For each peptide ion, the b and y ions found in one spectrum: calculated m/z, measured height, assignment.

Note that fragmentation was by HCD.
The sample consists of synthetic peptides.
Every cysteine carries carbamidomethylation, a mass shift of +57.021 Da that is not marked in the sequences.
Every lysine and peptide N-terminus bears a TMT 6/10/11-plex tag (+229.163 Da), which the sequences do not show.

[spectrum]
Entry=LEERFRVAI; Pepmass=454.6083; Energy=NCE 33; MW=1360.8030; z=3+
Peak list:
(132.102,110) [y1] (203.139,70) [y2] (343.254,140) [b1]
(379.224,80) [b4++] (381.243,160) [y6++] (445.764,1000) [y7++]
(452.758,10) [b5++] (458.309,20) [y4] (472.297,610) [b2]
(510.285,50) [y8++] (530.809,20) [b6++] (601.339,70) [b3]
(605.377,100) [y5]

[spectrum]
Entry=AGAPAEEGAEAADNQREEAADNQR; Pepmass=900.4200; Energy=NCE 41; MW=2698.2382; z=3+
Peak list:
(175.119,430) [y1] (301.207,260) [b1] (303.178,100) [y2]
(358.229,520) [b2] (417.220,1000) [y3] (429.266,800) [b3]
(526.319,60) [b4] (532.247,90) [y4] (544.758,20) [y9++]
(597.356,330) [b5] (603.284,90) [y5] (608.787,30) [y10++]
(665.808,480) [y11++] (674.322,230) [y6] (723.322,30) [y12++]
(726.398,320) [b6] (758.840,20) [y13++] (794.359,140) [y14++]
(803.364,140) [y7] (855.441,120) [b7] (858.880,20) [y15++]
(884.427,20) [b16++] (912.462,140) [b8] (922.910,110) [y17++]
(932.407,160) [y8] (983.500,90) [b9] (987.431,50) [y18++]
(1013.469,40) [b18++] (1048.988,20) [b19++] (1051.952,20) [y19++]
(1087.471,30) [y20++] (1112.542,80) [b10] (1135.997,90) [y21++]
(1142.020,60) [b21++] (1171.516,70) [y22++] (1183.579,40) [b11]
(1199.041,10) [b22++] (1200.026,40) [y23++] (1263.071,30) [b23++]
(1330.609,20) [y11] (1369.643,40) [b13]

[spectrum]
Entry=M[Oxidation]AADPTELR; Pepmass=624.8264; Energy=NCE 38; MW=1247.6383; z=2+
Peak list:
(175.119,270) [y1] (288.203,490) [y2] (377.206,40) [b1]
(417.246,20) [y3] (448.243,10) [b2] (519.280,20) [b3]
(615.346,1000) [y5] (634.307,150) [b4] (801.410,10) [y7]
(872.447,40) [y8] (961.450,10) [b7]

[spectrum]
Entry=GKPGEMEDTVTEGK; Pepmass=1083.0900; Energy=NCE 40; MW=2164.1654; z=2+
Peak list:
(287.192,130) [b1] (376.276,240) [y1] (433.297,690) [y2]
(562.340,250) [y3] (594.328,30) [b7++] (644.450,1000) [b2]
(651.842,170) [b8++] (663.387,430) [y4] (702.366,70) [b9++]
(741.502,20) [b3] (751.900,20) [b10++] (762.456,110) [y5]
(798.524,30) [b4] (863.504,350) [y6] (927.566,170) [b5]
(939.998,20) [y13++] (978.531,110) [y7] (1058.607,50) [b6]
(1107.573,40) [y8] (1187.649,70) [b7] (1238.614,50) [y9]
(1302.676,290) [b8] (1403.724,60) [b9] (1424.678,40) [y11]
(1502.792,50) [b10] (1521.730,180) [y12]

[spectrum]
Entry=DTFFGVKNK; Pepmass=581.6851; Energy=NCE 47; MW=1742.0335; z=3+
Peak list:
(345.197,1000) [b1] (376.276,440) [y1] (424.292,80) [y3++]
(446.245,720) [b2] (490.319,640) [y2] (502.337,100) [y5++]
(575.871,100) [y6++] (593.313,650) [b3] (627.368,60) [b7++]
(649.405,50) [y7++] (684.390,40) [b8++] (699.929,80) [y8++]
(740.382,300) [b4] (797.403,630) [b5] (896.472,210) [b6]
(1003.666,100) [y5]

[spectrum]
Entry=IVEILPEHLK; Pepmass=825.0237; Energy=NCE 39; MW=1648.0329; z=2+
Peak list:
(343.254,600) [b1] (376.276,700) [y1] (426.761,40) [y5++]
(442.323,310) [b2] (489.360,470) [y2] (571.365,1000) [b3]
(580.847,50) [b8++] (626.419,410) [y3] (684.449,770) [b4]
(755.461,50) [y4] (797.533,620) [b5] (852.514,1000) [y5]
(965.598,230) [y6] (1023.629,130) [b7] (1078.682,140) [y7]
(1160.688,70) [b8] (1207.725,100) [y8] (1273.772,40) [b9]
(1306.793,130) [y9]